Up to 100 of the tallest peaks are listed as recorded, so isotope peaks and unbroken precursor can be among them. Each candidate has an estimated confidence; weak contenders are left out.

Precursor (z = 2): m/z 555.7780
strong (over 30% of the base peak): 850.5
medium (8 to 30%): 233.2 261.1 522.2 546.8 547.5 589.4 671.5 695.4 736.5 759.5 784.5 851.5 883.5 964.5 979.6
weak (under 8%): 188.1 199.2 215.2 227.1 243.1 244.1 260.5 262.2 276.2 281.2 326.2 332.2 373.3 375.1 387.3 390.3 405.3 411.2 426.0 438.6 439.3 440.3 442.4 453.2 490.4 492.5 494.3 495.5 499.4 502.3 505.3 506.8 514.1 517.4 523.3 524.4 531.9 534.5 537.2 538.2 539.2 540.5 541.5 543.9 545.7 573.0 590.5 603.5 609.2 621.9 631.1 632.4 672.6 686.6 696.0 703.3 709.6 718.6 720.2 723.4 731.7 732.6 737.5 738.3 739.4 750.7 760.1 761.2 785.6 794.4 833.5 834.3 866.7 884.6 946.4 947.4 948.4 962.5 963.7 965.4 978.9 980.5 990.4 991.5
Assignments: 373.3 [y3 +LIK] | 502.3 [y4 +E] | 589.4 [y5 +S] | 736.5 [y6 +F] | 850.5 [y7 +N] | 979.6 [y8 +E] | 261.1 [b2 +ME] | 375.1 [b3 +N] | 522.2 [b4 +F] | 964.5 [b8] | 962.5 [y8-NH3] | 947.4 [b8-NH3] | 233.2 [a2] | 494.3 [a4] | 546.8 [precursor-H2O²⁺] | 523.3 [b4 M+1] | 590.5 [y5 M+1] | 737.5 [y6 M+1] | 851.5 [y7 M+1] | 948.4 [b8-NH3 M+1] | 965.4 [b8 M+1] | 980.5 [y8 M+1]
Likeliest peptide: MENFSELIK (0.99)
PTMs: none
Molecular formula: C49H79N11O16S
Monoisotopic mass: 1109.5427 Da
Precursor error: -1.1 ppm
Intensity explained: 49%
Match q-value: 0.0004
Neutral mass: 1109.541 Da

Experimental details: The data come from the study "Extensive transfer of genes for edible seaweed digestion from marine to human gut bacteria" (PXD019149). Taxon: Bacteroides thetaiotaomicron. Sample details: strain: 3731. Proteolytic enzyme: trypsin. Spectra were acquired by CID fragmentation; the instrument was LTQ Orbitrap Classic. Fragment masses are of low resolution, good to about 0.5 m/z.